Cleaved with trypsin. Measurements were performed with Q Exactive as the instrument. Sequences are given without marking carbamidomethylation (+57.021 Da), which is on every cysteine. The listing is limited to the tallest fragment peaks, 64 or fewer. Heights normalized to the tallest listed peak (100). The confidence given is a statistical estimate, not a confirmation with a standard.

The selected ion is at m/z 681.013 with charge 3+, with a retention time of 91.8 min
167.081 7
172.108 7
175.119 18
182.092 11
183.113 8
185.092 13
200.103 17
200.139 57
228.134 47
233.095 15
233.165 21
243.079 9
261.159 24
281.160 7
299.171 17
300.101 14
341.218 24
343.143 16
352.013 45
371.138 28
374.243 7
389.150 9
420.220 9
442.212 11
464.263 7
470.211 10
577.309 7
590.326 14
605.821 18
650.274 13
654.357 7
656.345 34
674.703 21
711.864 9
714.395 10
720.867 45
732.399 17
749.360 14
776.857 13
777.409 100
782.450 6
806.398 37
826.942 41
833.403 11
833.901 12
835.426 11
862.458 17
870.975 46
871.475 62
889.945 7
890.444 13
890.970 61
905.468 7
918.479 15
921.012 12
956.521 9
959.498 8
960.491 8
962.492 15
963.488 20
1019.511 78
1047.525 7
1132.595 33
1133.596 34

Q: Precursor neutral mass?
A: The neutral mass is 2040.017 Da, from (m/z − 1.00728) × 3.

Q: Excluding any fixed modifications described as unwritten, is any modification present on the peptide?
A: No reportable modification.

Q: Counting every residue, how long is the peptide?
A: It contains 19 residues.

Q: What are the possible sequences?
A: EMGAVIETGPEGRPPMTIR
Estimated probability: 99%

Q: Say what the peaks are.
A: y1 (175.119); y6 (714.395); y8++ (464.263); y10++ (577.309); y11++ (605.821); y12++ (656.345); y13++ (720.867); y14++ (777.409); y15++ (826.942); y16++ (862.458); y17++ (890.970); b4 (389.150); y13-H2O++ (711.864); b2-H2O (243.079); b3-H2O (300.101); b4-H2O (371.138); b5-H2O (470.211); a2 (233.095); internal GAV (228.134); internal GAVI (341.218)

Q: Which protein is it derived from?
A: 3-phosphoshikimate 1-carboxyvinyltransferase (aroA, A0A5E5R794), residues 445 to 463; it is shared, with other genes numbering 1.

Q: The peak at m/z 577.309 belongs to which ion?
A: For m/z 577.309, the assignment is y10++: the last 10 residues (PEGRPPMTIR), charge 2+.

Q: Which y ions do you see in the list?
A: y1, y6, y8, y10, y11, y12, y13, y14, y15, y16 and y17.